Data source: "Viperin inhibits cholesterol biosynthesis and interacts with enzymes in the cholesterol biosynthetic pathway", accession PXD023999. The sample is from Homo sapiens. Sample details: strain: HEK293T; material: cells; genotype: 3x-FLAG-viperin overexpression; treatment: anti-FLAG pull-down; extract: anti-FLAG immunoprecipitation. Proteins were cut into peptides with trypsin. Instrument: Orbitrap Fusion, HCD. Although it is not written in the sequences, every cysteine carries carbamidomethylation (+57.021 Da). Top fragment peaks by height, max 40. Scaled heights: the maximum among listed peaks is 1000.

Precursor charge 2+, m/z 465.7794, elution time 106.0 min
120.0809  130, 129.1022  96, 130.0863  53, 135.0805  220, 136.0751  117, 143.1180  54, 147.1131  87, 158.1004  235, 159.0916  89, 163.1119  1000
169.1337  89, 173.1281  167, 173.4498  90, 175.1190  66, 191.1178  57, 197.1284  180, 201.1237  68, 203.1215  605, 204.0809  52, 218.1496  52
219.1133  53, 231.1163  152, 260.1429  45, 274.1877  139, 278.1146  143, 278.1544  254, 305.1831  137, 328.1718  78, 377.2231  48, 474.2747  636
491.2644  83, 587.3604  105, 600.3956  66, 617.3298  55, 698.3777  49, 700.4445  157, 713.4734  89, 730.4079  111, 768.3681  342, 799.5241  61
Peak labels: y1-18 (129.1022), y1-17 (130.0863), y1 (147.1131), a2 (203.1215), b2 (231.1163), y2-18 (260.1429), y2 (278.1544), internal PVM (328.1718), y3 (377.2231), y4 (474.2747), y5 (587.3604), y6 (700.4445)
Call: MVLLPVMK 0.99
Mods: none; Monoisotopic mass: 929.5442 Da; Cleavages seen: 6 of 7; Order taken from the database: M1-V2